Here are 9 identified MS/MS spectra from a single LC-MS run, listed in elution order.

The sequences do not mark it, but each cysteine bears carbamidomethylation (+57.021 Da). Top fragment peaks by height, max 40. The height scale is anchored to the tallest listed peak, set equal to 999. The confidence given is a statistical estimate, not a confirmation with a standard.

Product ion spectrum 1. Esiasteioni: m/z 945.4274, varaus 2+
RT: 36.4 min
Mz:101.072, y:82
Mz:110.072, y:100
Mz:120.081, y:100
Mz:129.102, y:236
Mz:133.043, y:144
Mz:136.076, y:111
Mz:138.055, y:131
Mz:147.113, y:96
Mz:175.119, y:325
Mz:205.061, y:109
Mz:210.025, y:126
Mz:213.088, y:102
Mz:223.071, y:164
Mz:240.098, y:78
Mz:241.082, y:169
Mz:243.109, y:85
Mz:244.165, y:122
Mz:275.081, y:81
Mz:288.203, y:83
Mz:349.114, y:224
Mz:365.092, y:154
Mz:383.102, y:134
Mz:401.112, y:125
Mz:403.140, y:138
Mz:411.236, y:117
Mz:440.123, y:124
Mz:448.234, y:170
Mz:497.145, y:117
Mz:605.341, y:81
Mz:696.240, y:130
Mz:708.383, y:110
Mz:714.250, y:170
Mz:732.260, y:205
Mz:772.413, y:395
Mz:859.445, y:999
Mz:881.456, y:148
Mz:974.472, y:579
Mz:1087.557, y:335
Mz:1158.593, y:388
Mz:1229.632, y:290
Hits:
1. (ac)-ESCGGQAAIDSPNLCLR (confidence 99%)
Modifications: acetylation on the N-terminus; Intensity explained: 63%; Organism: Homo sapiens
Fragment annotation: {"101.072": "immonium Q", "133.043": "immonium C(cam)", "175.119": "y1", "241.082": "b2-H2O", "243.109": "int(GGQ)", "275.081": "int(CGG)", "288.203": "y2", "401.112": "b3-H2O", "403.140": "int(CGGQ)", "448.234": "y3", "714.250": "b7-H2O", "732.260": "b7", "772.413": "y6", "859.445": "y7", "974.472": "y8", "1087.557": "y9", "1158.593": "y10", "1229.632": "y11"}

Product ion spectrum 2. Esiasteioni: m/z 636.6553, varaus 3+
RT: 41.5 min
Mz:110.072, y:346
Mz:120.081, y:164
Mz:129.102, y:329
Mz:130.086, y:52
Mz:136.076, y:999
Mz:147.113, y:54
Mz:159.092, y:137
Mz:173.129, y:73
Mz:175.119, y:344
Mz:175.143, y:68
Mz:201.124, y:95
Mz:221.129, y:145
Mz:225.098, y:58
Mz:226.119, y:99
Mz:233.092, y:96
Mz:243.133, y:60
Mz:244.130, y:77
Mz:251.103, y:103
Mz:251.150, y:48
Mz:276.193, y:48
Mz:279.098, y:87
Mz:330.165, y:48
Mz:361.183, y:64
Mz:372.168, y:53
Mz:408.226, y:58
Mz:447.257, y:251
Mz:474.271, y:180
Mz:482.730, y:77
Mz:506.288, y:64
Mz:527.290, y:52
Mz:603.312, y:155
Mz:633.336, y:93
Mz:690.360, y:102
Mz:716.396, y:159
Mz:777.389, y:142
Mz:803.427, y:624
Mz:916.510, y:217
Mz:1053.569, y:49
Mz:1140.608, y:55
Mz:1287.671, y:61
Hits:
1. YDDKVFSHLSLELADR (confidence 99%)
Modifications: none; Intensity explained: 70%; Organism: Homo sapiens
Fragment annotation: {"110.072": "immonium H", "120.081": "immonium F", "136.076": "immonium Y", "173.129": "int(LS-CO)", "175.119": "y1", "201.124": "int(LS)", "225.098": "int(SH)", "243.133": "int(LE)", "244.130": "int(DK)", "251.103": "a2", "251.150": "int(HL)", "279.098": "b2", "330.165": "int(SLE)", "361.183": "y3", "372.168": "int(FSH)", "474.271": "y4", "527.290": "y9++", "603.312": "y5", "716.396": "y6", "803.427": "y7", "916.510": "y8", "1053.569": "y9", "1140.608": "y10", "1287.671": "y11"}

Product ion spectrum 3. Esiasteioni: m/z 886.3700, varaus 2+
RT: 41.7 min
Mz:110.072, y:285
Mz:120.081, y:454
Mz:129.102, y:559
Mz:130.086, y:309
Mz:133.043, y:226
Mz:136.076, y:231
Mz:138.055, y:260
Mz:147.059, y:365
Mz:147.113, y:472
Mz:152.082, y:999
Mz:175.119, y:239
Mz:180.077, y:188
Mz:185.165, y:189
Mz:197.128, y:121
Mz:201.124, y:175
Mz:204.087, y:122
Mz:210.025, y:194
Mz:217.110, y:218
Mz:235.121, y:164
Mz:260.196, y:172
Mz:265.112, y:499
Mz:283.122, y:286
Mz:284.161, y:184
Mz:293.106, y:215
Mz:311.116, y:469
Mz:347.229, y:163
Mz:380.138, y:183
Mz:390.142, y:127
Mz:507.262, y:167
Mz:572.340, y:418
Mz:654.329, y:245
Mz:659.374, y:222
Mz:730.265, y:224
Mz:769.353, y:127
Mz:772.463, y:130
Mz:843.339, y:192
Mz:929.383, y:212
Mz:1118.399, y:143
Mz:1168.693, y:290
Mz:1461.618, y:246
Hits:
1. (ac)-HMSTCALCDFCSLK (confidence 99%)
Modifications: acetylation on the N-terminus; Intensity explained: 63%; Organism: Homo sapiens
Fragment annotation: {"110.072": "immonium H", "120.081": "immonium F", "129.102": "y1-H2O", "130.086": "y1-NH3", "133.043": "immonium C(cam)", "147.113": "y1", "152.082": "a1", "180.077": "b1", "201.124": "int(SL)", "260.196": "y2", "283.122": "a2", "293.106": "b2-H2O", "311.116": "b2", "347.229": "y3", "380.138": "b3-H2O", "507.262": "y4", "654.329": "y5", "730.265": "b6", "769.353": "y6", "843.339": "b7", "929.383": "y7", "1118.399": "b9", "1461.618": "y12"}

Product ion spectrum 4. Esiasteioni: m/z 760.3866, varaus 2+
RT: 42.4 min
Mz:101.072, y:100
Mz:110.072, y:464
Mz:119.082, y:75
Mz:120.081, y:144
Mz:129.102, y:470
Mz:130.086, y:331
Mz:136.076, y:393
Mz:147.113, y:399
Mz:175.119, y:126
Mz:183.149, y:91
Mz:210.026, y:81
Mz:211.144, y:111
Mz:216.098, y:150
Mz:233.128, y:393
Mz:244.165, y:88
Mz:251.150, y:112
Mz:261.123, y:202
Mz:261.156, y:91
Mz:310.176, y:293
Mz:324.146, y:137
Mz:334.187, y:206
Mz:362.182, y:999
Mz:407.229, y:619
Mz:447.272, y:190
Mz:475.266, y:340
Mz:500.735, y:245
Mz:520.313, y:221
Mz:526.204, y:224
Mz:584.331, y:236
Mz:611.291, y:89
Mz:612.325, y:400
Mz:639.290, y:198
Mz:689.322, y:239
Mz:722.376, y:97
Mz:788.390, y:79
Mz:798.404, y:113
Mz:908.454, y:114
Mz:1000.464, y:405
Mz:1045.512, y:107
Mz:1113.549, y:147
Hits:
1. (pyro)-QLHLHWSDLPYK (confidence 99%)
Modifications: cyclisation to pyroglutamate on the N-terminus; Intensity explained: 86%; Organism: Homo sapiens
Fragment annotation: {"101.072": "immonium Q", "110.072": "immonium H", "129.102": "y1-H2O", "130.086": "y1-NH3", "136.076": "immonium Y", "147.113": "y1", "183.149": "int(LP-CO)", "211.144": "int(LP)", "233.128": "int(PY-CO)", "251.150": "int(LH)", "261.123": "int(PY)", "310.176": "y2", "324.146": "int(HW)", "334.187": "a3", "362.182": "b3", "407.229": "y3", "447.272": "a4", "475.266": "b4", "500.735": "b8++", "520.313": "y4", "526.204": "int(HWSD)", "584.331": "a5", "612.325": "b5", "722.376": "y6", "798.404": "b6", "908.454": "y7", "1000.464": "b8", "1045.512": "y8", "1113.549": "b9"}

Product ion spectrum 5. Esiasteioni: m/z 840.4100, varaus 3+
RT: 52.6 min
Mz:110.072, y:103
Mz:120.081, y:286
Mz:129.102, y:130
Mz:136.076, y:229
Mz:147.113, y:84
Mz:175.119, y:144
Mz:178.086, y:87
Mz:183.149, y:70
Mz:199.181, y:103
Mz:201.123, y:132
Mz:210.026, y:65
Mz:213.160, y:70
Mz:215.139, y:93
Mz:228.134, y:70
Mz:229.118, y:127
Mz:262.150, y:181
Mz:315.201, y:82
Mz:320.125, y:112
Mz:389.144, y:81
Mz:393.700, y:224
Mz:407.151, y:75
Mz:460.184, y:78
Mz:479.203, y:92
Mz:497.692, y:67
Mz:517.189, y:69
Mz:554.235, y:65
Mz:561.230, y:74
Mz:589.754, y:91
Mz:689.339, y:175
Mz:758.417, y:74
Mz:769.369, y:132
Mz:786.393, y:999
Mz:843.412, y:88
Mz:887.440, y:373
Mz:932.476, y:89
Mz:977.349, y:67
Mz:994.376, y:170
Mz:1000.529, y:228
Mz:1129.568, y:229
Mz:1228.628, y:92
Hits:
1. (ac)-YNSATEGNDIALVEITPPISCGR (confidence 99%)
Modifications: acetylation on the N-terminus; Intensity explained: 69%; Organism: Homo sapiens
Fragment annotation: {"136.076": "immonium Y", "175.119": "y1", "178.086": "a1", "201.123": "int(IS)", "213.160": "int(LV)", "215.139": "int(IT)", "229.118": "int(DI)", "320.125": "b2", "389.144": "b3-H2O", "393.700": "y7++", "460.184": "b4-H2O", "479.203": "y4", "561.230": "b5-H2O", "689.339": "y6", "769.369": "y7-NH3", "786.393": "y7", "887.440": "y8", "977.349": "b9-NH3", "994.376": "b9", "1000.529": "y9", "1129.568": "y10", "1228.628": "y11"}

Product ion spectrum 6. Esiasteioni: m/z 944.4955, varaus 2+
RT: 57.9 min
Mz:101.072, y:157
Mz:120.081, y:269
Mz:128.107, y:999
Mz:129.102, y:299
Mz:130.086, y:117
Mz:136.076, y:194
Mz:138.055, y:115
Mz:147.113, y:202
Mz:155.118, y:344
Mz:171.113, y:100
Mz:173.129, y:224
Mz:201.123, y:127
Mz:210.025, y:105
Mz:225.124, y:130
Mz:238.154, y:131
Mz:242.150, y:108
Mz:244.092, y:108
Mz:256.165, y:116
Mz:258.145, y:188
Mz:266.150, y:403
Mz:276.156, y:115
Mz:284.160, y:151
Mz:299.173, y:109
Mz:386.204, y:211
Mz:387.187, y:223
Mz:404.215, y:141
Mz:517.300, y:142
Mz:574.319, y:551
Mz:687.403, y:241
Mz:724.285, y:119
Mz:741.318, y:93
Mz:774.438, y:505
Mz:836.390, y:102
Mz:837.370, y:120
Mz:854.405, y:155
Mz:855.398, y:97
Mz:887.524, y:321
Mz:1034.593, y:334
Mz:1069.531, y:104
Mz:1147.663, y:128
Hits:
1. (ac)-IQDNNNLFLSLGLQEK (confidence 99%)
Modifications: acetylation on the N-terminus; Intensity explained: 85%; Organism: Homo sapiens
Fragment annotation: {"101.072": "immonium Q", "120.081": "immonium F", "128.107": "a1", "129.102": "y1-H2O", "130.086": "y1-NH3", "147.113": "y1", "171.113": "int(LG)", "173.129": "int(LS-CO)", "201.123": "int(LS)", "242.150": "int(LQ)", "244.092": "int(QD)", "256.165": "a2", "258.145": "y2-H2O", "266.150": "b2-H2O", "276.156": "y2", "284.160": "b2", "299.173": "int(GLQ)", "386.204": "y3-H2O", "387.187": "y3-NH3", "404.215": "y3", "517.300": "y4", "574.319": "y5", "687.403": "y6", "724.285": "b6-NH3", "741.318": "b6", "774.438": "y7", "836.390": "b7-H2O", "837.370": "b7-NH3", "854.405": "b7", "887.524": "y8", "1034.593": "y9", "1147.663": "y10"}

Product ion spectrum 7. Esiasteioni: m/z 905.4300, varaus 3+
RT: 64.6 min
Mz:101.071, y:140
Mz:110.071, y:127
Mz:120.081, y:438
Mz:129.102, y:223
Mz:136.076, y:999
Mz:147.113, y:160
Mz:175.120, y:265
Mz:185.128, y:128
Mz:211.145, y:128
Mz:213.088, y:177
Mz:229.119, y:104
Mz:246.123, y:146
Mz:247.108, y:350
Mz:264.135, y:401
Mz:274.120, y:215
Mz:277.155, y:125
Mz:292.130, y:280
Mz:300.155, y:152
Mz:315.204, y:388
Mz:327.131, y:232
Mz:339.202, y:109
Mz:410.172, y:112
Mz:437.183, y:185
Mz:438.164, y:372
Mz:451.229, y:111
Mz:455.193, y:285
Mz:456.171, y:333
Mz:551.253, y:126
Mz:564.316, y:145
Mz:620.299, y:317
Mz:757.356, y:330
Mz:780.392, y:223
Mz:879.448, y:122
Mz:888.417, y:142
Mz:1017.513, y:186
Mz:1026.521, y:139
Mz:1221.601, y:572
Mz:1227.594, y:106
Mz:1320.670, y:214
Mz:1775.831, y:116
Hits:
1. QYYLALDAPDNEVGFLFHCWVR at M+1 (confidence 85%)
Modifications: only the fixed ones; Intensity explained: 74%; Organism: Homo sapiens
Fragment annotation: {"101.071": "a1", "110.071": "immonium H", "120.081": "immonium F", "136.076": "immonium Y", "175.120": "y1", "185.128": "int(LA)", "213.088": "int(PD)", "229.119": "int(LD)", "264.135": "a2", "274.120": "b2-H2O", "277.155": "int(YL)", "292.130": "b2", "300.155": "int(ALD)", "327.131": "int(PDN)", "437.183": "b3-H2O", "438.164": "b3-NH3", "455.193": "b3", "456.171": "int(PDNE)", "551.253": "b4-NH3", "620.299": "y4", "757.356": "y5", "888.417": "y14++", "1017.513": "y7", "1221.601": "y9", "1320.670": "y10", "1775.831": "y14"}

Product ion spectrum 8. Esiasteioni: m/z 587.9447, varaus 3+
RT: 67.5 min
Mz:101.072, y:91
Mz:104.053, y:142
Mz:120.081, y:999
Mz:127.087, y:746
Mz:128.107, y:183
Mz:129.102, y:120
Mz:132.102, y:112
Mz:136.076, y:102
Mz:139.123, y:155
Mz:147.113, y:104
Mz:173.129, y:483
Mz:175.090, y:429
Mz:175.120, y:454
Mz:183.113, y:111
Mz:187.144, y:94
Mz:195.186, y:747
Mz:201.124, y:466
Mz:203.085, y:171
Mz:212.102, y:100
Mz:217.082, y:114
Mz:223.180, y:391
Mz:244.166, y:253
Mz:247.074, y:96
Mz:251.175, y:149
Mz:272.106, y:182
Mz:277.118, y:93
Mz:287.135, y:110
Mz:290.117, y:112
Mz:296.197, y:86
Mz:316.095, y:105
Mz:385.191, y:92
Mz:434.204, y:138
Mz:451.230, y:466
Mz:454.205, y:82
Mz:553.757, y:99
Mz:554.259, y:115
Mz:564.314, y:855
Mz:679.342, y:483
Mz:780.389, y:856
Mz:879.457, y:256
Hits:
1. AMSIMN(deam)SFVTDIFER (confidence 98%)
Modifications: deamidation on N6; Intensity explained: 65%; Organism: Homo sapiens
Fragment annotation: {"104.053": "immonium M", "120.081": "immonium F", "173.129": "int(SI-CO)", "175.090": "a2", "175.120": "y1", "183.113": "int(SI-H2O)", "201.124": "int(SI)", "203.085": "b2", "217.082": "int(TD)", "247.074": "int(MN(deam))", "272.106": "b3-H2O", "277.118": "int(FE)", "287.135": "y2-NH3", "290.117": "b3", "385.191": "b4-H2O", "434.204": "y3-NH3", "451.230": "y3", "564.314": "y4", "679.342": "y5", "780.389": "y6", "879.457": "y7"}

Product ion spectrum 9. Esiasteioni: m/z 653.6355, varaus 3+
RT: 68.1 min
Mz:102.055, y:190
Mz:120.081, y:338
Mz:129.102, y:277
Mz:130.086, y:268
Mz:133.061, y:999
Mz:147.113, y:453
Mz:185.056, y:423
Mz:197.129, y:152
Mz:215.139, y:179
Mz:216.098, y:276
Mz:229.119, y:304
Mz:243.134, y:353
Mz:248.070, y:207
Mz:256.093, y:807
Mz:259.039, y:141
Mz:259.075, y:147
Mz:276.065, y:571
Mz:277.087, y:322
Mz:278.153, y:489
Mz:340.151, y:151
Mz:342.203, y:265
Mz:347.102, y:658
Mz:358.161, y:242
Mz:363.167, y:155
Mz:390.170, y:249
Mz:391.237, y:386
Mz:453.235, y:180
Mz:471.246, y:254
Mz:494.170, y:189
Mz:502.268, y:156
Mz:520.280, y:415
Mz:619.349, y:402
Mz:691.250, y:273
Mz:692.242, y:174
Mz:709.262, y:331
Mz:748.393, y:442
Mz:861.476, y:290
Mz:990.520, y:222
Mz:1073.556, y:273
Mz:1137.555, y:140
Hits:
1. DCAFNTLM(ox)ELEVELMK (confidence 99%)
Modifications: oxidation on M8; Intensity explained: 80%; Organism: Homo sapiens
Fragment annotation: {"102.055": "immonium E", "120.081": "immonium F", "129.102": "y1-H2O", "130.086": "y1-NH3", "147.113": "y1", "197.129": "int(TL-H2O)", "215.139": "int(TL)", "216.098": "int(NT)", "229.119": "int(EV)", "243.134": "int(EL)", "248.070": "a2", "259.075": "int(M(ox)E-H2O)", "276.065": "b2", "277.087": "int(M(ox)E)", "278.153": "y2", "340.151": "int(EVE-H2O)", "342.203": "int(LEV)", "347.102": "b3", "358.161": "int(EVE)", "363.167": "int(FNT)", "390.170": "int(LM(ox)E)", "391.237": "y3", "471.246": "int(ELEV)", "494.170": "b4", "502.268": "y4-H2O", "520.280": "y4", "619.349": "y5", "691.250": "b6-H2O", "692.242": "b6-NH3", "709.262": "b6", "748.393": "y6", "861.476": "y7", "990.520": "y8", "1073.556": "y9-CH4SO", "1137.555": "y9"}

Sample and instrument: Species sampled: Homo sapiens. Sample conditions: material: ejaculated spermatozoa. The peptides come from proteins digested with trypsin. Fragmented by HCD.